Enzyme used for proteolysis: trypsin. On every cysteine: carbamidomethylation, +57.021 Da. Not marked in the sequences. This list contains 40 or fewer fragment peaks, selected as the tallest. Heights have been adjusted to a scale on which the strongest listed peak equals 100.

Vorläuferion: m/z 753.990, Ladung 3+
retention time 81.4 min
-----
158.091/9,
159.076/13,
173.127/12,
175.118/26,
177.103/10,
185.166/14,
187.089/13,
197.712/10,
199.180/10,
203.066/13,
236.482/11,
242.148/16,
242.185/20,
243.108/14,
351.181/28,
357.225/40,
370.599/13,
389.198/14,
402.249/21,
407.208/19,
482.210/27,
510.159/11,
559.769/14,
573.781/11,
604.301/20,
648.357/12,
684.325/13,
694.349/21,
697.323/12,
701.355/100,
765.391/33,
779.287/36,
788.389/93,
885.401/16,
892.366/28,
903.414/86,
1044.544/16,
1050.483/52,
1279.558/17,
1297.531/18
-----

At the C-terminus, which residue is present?
R, arginine.

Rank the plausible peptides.
#1 ISDCSSEIASCFDSPSDNLR, 99%

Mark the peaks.
158.091 -> y1-NH3, 159.076 -> int(AS), 173.127 -> a2, 175.118 -> y1, 203.066 -> int(SD), 351.181 -> y6²⁺, 402.249 -> y3, 604.301 -> y5, 684.325 -> y6-NH3, 701.355 -> y6, 779.287 -> b7, 788.389 -> y7, 885.401 -> y8-H2O, 892.366 -> b8, 903.414 -> y8, 1050.483 -> y9, 1297.531 -> y11

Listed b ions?
b7 and b8.

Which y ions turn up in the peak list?
y1, y3, y5, y6, y7, y8, y9 and y11.

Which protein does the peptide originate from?
Protein TPLATE (TPLATE, F4J8D3), residues 113 to 132 (other genes whose proteins hold it: 1).